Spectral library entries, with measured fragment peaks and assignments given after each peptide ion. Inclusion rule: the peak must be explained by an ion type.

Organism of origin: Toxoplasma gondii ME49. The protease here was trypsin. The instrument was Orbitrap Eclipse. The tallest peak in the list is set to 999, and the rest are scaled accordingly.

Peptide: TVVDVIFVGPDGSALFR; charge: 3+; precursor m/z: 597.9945
```text
m/z: 120.081 height: 459 ann: imm F
m/z: 173.128 height: 473 ann: a2
m/z: 175.119 height: 167 ann: y1
m/z: 201.123 height: 261 ann: b2
m/z: 261.159 height: 97 ann: internal IF
m/z: 270.110 height: 98 ann: internal GPD
m/z: 314.174 height: 114 ann: internal VVD
m/z: 328.187 height: 103 ann: internal DVI
m/z: 397.206 height: 92 ann: b4-H2O
m/z: 415.221 height: 177 ann: b4
m/z: 431.726 height: 521 ann: y8^2
m/z: 435.273 height: 91 ann: y3
m/z: 460.236 height: 197 ann: y9^2
m/z: 496.279 height: 198 ann: b5-H2O
m/z: 506.309 height: 122 ann: y4
m/z: 514.290 height: 161 ann: b5
m/z: 593.340 height: 110 ann: y5
m/z: 609.367 height: 140 ann: b6-H2O
m/z: 627.371 height: 190 ann: b6
m/z: 650.364 height: 653 ann: y6
m/z: 765.391 height: 683 ann: y7
m/z: 774.444 height: 103 ann: b7
m/z: 862.444 height: 692 ann: y8
m/z: 919.465 height: 999 ann: y9
m/z: 1018.535 height: 290 ann: y10
m/z: 1165.611 height: 159 ann: y11
```
Chance of being right: 0.99

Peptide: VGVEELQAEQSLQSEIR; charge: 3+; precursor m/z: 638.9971
```text
m/z: 129.102 height: 164 ann: a2
m/z: 173.128 height: 104 ann: internal SL-CO
m/z: 175.119 height: 241 ann: y1
m/z: 201.088 height: 107 ann: internal AE
m/z: 201.123 height: 126 ann: internal SL
m/z: 288.204 height: 315 ann: y2
m/z: 307.666 height: 108 ann: y5-H2O^2
m/z: 329.147 height: 119 ann: internal QAE
m/z: 471.756 height: 102 ann: y8-H2O^2
m/z: 487.252 height: 136 ann: y4-NH3
m/z: 504.279 height: 605 ann: y4
m/z: 514.251 height: 142 ann: b5
m/z: 614.325 height: 152 ann: y5-H2O
m/z: 615.312 height: 193 ann: y5-NH3
m/z: 627.337 height: 207 ann: b6
m/z: 632.338 height: 999 ann: y5
m/z: 745.422 height: 357 ann: y6
m/z: 755.396 height: 218 ann: b7
m/z: 809.401 height: 127 ann: b8-NH3
m/z: 826.433 height: 172 ann: b8
m/z: 832.454 height: 780 ann: y7
m/z: 943.484 height: 200 ann: y8-NH3
m/z: 955.474 height: 103 ann: b9
m/z: 960.512 height: 411 ann: y8
m/z: 1089.560 height: 119 ann: y9
m/z: 1160.583 height: 129 ann: y10
```
Chance of being right: 0.99

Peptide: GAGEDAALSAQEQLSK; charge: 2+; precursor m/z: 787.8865
```text
m/z: 147.113 height: 62 ann: y1
m/z: 186.088 height: 84 ann: b3
m/z: 187.071 height: 186 ann: internal GE
m/z: 234.145 height: 142 ann: y2
m/z: 258.109 height: 121 ann: internal QE
m/z: 287.135 height: 79 ann: a4
m/z: 302.099 height: 126 ann: internal GED
m/z: 315.130 height: 141 ann: b4
m/z: 347.229 height: 91 ann: y3
m/z: 373.136 height: 80 ann: internal AGED
m/z: 386.168 height: 71 ann: internal QEQ
m/z: 412.148 height: 98 ann: b5-H2O
m/z: 430.158 height: 99 ann: b5
m/z: 475.290 height: 122 ann: y4
m/z: 483.185 height: 80 ann: b6-H2O
m/z: 501.197 height: 93 ann: b6
m/z: 544.236 height: 67 ann: a7
m/z: 554.225 height: 126 ann: b7-H2O
m/z: 572.232 height: 121 ann: b7
m/z: 604.328 height: 115 ann: y5
m/z: 657.319 height: 97 ann: a8
m/z: 685.319 height: 79 ann: b8
m/z: 732.392 height: 121 ann: y6
m/z: 778.882 height: 156 ann: prec-H2O^2
m/z: 803.428 height: 320 ann: y7
m/z: 890.460 height: 999 ann: y8
m/z: 1003.541 height: 996 ann: y9
m/z: 1074.579 height: 624 ann: y10
m/z: 1145.620 height: 305 ann: y11
m/z: 1260.646 height: 358 ann: y12
```
Chance of being right: 0.99